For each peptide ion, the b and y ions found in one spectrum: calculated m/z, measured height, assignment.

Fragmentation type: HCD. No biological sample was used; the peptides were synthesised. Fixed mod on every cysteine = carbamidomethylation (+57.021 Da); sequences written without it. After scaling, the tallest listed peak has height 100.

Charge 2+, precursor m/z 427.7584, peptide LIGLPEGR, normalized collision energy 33
175.119[16] (y1),227.175[15] (b2),229.622[3] (y4²⁺),232.140[22] (y2),284.197[18] (b3),361.183[1] (y3),458.236[44] (y4),571.320[4] (y5),628.341[100] (y6),741.425[11] (y7)

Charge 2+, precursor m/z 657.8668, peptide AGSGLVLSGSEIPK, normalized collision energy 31
129.066[12] (b2),147.113[31] (y1),216.098[16] (b3),244.166[100] (y2),357.250[8] (y3),386.203[38] (b5),485.272[18] (b6),486.292[8] (y4),521.811[1] (y10²⁺),622.348[30] (y13²⁺)
630.346[16] (y6),685.388[2] (b8),717.378[38] (y7),830.462[57] (y8),929.530[50] (y9),958.484[12] (b11),1042.614[2] (y10),1099.636[6] (y11),1186.668[2] (y12)

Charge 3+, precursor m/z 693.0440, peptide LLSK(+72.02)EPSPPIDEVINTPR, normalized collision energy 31
175.119[86] (y1),227.175[65] (b2),272.172[48] (y2),300.677[10] (y5²⁺),314.207[23] (b3),322.187[7] (b5²⁺),350.211[4] (y6²⁺),373.219[35] (y3),414.229[14] (b7²⁺),487.262[100] (y4)
511.282[38] (b9²⁺),514.324[6] (b4),577.314[38] (y10²⁺),600.346[83] (y5),625.841[92] (y11²⁺),643.366[81] (b5),669.357[2] (y12²⁺),699.415[30] (y6),740.419[6] (b6),827.451[50] (b7)
828.457[47] (y7),924.504[8] (b8),943.484[98] (y8),1021.556[13] (b9),1056.568[17] (y9),1153.621[53] (y10),1249.667[1] (b11),1337.706[1] (y12),1378.710[5] (b12),1434.759[5] (y13)
1477.778[2] (b13)